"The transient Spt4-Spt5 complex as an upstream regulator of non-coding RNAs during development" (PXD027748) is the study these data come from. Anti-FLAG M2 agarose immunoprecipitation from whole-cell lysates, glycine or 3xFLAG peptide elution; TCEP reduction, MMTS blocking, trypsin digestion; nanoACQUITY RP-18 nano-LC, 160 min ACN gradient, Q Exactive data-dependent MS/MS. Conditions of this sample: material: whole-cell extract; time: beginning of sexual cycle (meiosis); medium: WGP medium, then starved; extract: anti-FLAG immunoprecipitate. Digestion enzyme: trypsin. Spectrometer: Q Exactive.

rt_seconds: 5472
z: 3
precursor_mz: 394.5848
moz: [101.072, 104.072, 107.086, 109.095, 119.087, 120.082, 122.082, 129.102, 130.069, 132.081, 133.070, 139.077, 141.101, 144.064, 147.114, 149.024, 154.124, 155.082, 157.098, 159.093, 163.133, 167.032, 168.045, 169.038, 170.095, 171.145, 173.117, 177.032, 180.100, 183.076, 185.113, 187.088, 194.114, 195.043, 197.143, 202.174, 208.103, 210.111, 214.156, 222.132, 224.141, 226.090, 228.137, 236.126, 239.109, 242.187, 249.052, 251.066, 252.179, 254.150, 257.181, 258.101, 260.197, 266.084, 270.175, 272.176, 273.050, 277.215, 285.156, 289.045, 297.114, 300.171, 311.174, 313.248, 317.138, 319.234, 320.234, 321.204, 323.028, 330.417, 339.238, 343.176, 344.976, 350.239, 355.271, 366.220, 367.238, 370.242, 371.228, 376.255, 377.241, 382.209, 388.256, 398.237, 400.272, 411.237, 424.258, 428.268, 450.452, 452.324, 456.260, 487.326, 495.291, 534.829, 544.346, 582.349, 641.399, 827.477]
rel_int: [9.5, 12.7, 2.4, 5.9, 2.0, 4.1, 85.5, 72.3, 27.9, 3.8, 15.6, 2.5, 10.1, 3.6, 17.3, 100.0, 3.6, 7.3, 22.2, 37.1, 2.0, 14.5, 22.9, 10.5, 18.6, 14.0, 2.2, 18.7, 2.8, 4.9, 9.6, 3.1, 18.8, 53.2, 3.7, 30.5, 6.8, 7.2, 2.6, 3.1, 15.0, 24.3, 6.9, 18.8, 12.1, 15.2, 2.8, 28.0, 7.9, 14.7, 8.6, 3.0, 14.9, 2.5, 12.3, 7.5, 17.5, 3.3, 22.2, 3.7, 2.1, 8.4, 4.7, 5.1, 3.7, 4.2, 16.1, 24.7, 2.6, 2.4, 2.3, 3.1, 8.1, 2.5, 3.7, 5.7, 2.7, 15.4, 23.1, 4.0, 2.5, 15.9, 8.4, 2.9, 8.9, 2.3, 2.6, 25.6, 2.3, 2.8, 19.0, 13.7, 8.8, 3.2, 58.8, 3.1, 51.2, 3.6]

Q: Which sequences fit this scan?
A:
#1 IKLWPGVQLK 99%

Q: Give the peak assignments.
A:
m/z 147.114: y1
m/z 260.197: y2
m/z 388.256: y3
m/z 487.326: y4
m/z 544.346: y5
m/z 641.399: y6
m/z 321.204: y6++
m/z 827.477: y7
m/z 534.829: y9++
m/z 242.187: b2
m/z 355.271: b3
m/z 129.102: y1-H2O
m/z 370.242: y3-H2O
m/z 371.228: y3-NH3
m/z 254.150: internal PGV
m/z 285.156: internal GVQ
m/z 382.209: internal PGVQ
m/z 398.237: internal GVQL
m/z 428.268: internal KLW
m/z 495.291: internal PGVQL
m/z 101.072: imm. Q
m/z 159.093: imm. W

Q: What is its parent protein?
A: Uncharacterized protein (GSPATT00020858001, A0DVY8), residues 930 to 939 (shared; other genes: 2).

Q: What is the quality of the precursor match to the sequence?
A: Against the calculated m/z of 394.5850, the error is -0.5 ppm.

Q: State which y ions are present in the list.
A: y1, y2, y3, y4, y5, y6, y7 and y9.

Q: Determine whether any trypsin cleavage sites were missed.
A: Yes; the enzyme missed 1, after K2.